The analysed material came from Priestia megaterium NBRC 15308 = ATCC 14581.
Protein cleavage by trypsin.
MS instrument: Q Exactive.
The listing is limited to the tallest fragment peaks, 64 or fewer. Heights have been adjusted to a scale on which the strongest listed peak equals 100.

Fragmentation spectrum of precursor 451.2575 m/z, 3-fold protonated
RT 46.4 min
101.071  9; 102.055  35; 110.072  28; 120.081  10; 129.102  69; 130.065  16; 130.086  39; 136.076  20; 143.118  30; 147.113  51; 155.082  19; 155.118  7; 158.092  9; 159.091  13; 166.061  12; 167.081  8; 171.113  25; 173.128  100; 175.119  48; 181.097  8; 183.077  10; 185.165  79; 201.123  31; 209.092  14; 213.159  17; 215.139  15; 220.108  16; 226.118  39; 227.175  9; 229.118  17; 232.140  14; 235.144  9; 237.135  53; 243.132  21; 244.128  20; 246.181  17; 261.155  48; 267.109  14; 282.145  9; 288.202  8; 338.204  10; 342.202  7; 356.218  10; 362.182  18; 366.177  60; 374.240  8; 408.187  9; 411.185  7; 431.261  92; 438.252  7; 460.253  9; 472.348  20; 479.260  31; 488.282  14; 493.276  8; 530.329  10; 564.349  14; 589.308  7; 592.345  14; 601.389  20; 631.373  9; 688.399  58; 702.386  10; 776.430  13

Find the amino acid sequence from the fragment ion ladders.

The precursor at m/z 451.2575, charge 3+, has a neutral mass of 1350.751 Da.

y ions, from the C-terminus, starting at water plus a proton (19.018):
y1 147.113: +128.095 = K
y2 261.155: +114.042 = N
y3 374.240: +113.085 = L/I
y4 431.261: +57.021 = G
y5 530.329: +99.068 = V
y6 631.373: +101.044 = T
How far from the last y ion to MH+? 720.38 = a gap, not read here

b ladder from the N-terminus, baseline proton = 1.007:
b2 237.135: +236.128 = perhaps H + V (order unknown)
b3 366.177: +129.042 = E
b4 479.260: +113.083 = L/I
b5 592.345: +113.085 = L/I

Joining the ladders at b 592.345 and y 631.373: 129.05 = E

Partial sequence: (236.128 Da)ELLETVGLNK. Any L could be I.

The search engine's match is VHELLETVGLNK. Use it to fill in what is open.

VH accounts for the 236.128 gap (calc. 236.127).
Whole peptide: calculated 1350.751 Da, measured 1350.751.

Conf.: very high
Explained peaks:
imm. E: 102.055
imm. H: 110.072
y(1)-H2O: 129.102
y(1)-NH3: 130.086
y(1): 147.113
b(2): 237.135
y(2)-NH3: 244.128
y(2): 261.155
internal ELL-H2O: 338.204
internal ELL: 356.218
b(3): 366.177
y(3): 374.240
y(4): 431.261
b(4): 479.260
internal HELL: 493.276
y(5): 530.329
a(5): 564.349
b(5): 592.345
y(6): 631.373